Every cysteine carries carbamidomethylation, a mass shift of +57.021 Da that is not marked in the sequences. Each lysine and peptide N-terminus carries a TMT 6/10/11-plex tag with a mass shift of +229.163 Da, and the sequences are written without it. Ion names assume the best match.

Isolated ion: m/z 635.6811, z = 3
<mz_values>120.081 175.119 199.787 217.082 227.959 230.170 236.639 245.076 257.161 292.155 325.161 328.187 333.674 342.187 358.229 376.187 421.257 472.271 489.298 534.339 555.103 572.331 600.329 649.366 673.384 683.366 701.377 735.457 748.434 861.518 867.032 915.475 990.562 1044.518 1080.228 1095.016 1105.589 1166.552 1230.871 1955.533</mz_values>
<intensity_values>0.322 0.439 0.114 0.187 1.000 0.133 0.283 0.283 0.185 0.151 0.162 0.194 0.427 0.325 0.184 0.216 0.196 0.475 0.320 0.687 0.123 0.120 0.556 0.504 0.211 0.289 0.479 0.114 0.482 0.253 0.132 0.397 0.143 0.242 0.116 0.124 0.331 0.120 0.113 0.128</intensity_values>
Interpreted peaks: 175.119 y1, 421.257 y3, 534.339 y4, 649.366 y5, 748.434 y6, 861.518 y7, 990.562 y8, 1105.589 y9, 358.229 b1, 472.271 b2, 600.329 b3, 701.377 b4, 915.475 b6, 1044.518 b7, 257.161 y2-NH3, 683.366 b4-H2O, 572.331 a3, 673.384 a4, 217.082 int(DE-CO), 245.076 int(DE), 328.187 int(LVD), 376.187 int(DLF), 120.081 immonium F, 230.170 whole tag
Rank 1: QNQTVDELVDLFVR
Match probability: 0.99
Modified residues: only the fixed ones
Molecular formula: C81[13C]4H138N21[15N]O27
Calculated mass: 1904.0206 Da
Cleavages seen: 12 of 13
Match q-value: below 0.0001
Organism: Drosophila melanogaster
Precursor neutral mass: 1904.021 Da
Order taken from the database: F12-V13

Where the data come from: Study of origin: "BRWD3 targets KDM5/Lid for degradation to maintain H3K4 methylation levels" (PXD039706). Taxonomy: Drosophila melanogaster. Sample details: material: embryos; time: 18-24 h after egg laying; extract: anti-HA immunoprecipitation; mixed conditions: BRWD3-HA IP and Oregon-R control IP, 3 replicates each. Proteins were digested with trypsin. The instrument in this experiment was Orbitrap Fusion; ions were fragmented by HCD.